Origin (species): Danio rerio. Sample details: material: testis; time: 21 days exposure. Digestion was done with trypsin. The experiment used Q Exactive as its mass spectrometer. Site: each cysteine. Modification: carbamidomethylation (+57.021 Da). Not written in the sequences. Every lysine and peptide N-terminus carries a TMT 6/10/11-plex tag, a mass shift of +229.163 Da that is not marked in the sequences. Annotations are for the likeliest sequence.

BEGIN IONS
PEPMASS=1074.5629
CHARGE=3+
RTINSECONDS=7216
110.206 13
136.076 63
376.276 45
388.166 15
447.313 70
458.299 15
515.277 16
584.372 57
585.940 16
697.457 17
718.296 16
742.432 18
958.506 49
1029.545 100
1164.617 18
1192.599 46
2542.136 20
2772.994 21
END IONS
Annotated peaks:
| m/z | ion |
|---|---|
| 376.276 | y1 |
| 447.313 | y2 |
| 584.372 | y3 |
| 697.457 | y4 |
| 742.432 | b5 |
| 958.506 | b7 |
| 1029.545 | b8 |
| 1192.599 | b9 |
| 1164.617 | a9 |
| 388.166 | internal NLC |
| 136.076 | immonium Y |
Shortlist:
1) ALQEASEAYLVGLFEDTNLCAIHAK - highly likely
PTMs: only the fixed ones; Theoretical neutral mass: 3220.6844 Da; Error: -5.4 ppm; Share of listed intensity explained: 81%; Backbone bonds with an ion: 8 of 24; Termini: one end was not made by the enzyme; Order not fixed by the main ion series: A1-A5, S6-E7, L10-A21